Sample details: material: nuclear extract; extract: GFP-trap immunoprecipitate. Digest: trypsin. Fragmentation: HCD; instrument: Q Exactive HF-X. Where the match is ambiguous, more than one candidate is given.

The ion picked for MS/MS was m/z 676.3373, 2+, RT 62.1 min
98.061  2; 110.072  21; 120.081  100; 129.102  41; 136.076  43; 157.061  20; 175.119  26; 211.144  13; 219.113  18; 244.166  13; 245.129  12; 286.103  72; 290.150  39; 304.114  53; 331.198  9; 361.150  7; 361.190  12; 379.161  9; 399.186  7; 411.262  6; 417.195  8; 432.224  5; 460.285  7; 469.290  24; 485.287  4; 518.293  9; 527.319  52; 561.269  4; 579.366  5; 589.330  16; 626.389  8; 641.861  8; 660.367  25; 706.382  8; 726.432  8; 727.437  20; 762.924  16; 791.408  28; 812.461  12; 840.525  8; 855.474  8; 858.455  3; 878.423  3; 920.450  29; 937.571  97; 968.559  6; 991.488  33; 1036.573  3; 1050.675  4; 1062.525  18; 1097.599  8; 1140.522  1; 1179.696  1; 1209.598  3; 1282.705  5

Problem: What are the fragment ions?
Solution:
ion	m/z
y1 +R	175.119
y4 +TIE	518.293
y5 +A	589.330
y6 +A	660.367
y7 +M	791.408
y8 +E	920.450
y9 +A	991.488
y10 +A	1062.525
y11 +F	1209.598
b3 +AAF	290.150
b4 +A	361.190
b5 +A	432.224
b6 +E	561.269
imm. F	120.081

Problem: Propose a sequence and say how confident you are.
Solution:
* AAFAAEMAATIER	99%

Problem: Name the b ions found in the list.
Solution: b3, b4, b5 and b6.

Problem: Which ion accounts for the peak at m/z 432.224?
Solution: m/z 432.224 is assigned as b5, that is, the first 5 residues (AAFAA), charge 1+.

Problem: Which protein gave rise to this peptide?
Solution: Transcriptional-regulating factor 1 (Trerf1, Q8BXJ2), residues 1128 to 1140.